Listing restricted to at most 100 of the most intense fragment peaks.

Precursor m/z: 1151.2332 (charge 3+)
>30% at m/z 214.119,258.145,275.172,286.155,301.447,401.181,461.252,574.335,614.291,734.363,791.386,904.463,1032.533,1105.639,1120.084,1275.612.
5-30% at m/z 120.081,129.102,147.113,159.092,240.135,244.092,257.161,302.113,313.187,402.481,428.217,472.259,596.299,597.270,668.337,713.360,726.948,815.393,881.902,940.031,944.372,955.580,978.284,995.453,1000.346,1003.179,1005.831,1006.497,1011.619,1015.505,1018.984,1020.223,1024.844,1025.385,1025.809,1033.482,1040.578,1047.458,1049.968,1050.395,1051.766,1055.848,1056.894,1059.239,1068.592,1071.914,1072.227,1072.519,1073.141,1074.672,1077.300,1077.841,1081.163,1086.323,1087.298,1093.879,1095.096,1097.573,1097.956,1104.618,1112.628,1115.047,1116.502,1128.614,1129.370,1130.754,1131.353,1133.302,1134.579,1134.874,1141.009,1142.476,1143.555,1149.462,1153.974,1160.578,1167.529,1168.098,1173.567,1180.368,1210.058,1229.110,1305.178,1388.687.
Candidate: VWDVNVNSVVNTFTMGSNVLDQQLGC(+57.02)LWQK
Match confidence: 99%
Competing matches: -
PTMs: carbamidomethylation on C26
Calculated mass: 3450.6700 Da
Precursor mass error: +2.2 ppm
Matched intensity: 37%
Cleavages seen: 15 of 29
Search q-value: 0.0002
Residues the ladder does not order: V1-W2, V4-N5, N7-V19
Matched peaks:
120.081 imm F
129.102 y1-H2O
147.113 y1
159.092 imm W
257.161 y2-H2O
258.145 y2-NH3
275.172 y2
286.155 b2
313.187 VNV internal
401.181 b3
428.217 DVNV internal
461.252 y3
574.335 y4
597.270 b5-NH3
614.291 b5
713.360 b6
734.363 y5
791.386 y6
904.463 y7
1015.505 y8-NH3
1032.533 y8
1143.555 y9-NH3
1160.578 y9
1275.612 y10
1388.687 y11

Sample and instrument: The sample comes from Sus scrofa domesticus. Digestion enzyme: trypsin. The mass spectrometer used was Q Exactive HF, with HCD as the fragmentation method.